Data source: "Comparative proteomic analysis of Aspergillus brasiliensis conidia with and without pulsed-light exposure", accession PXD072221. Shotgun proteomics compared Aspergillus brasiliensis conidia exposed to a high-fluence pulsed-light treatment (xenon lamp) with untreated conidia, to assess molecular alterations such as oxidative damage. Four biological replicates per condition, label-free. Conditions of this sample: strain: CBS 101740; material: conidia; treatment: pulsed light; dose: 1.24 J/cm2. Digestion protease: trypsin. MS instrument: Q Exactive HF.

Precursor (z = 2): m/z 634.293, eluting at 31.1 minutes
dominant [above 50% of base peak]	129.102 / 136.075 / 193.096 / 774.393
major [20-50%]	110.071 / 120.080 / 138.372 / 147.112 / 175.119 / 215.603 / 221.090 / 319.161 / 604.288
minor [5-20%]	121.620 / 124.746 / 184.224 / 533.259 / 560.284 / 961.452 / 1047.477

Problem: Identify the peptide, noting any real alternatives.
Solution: GYDSAGLAVDGDK
ID confidence: 0.99

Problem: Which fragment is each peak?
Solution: y1 at 147.112, y3 at 319.161, y5 at 533.259, y6 at 604.288, y8 at 774.393, y11 at 1047.477, b2 at 221.090, y1-H2O at 129.102, a2 at 193.096, imm(Y) at 136.075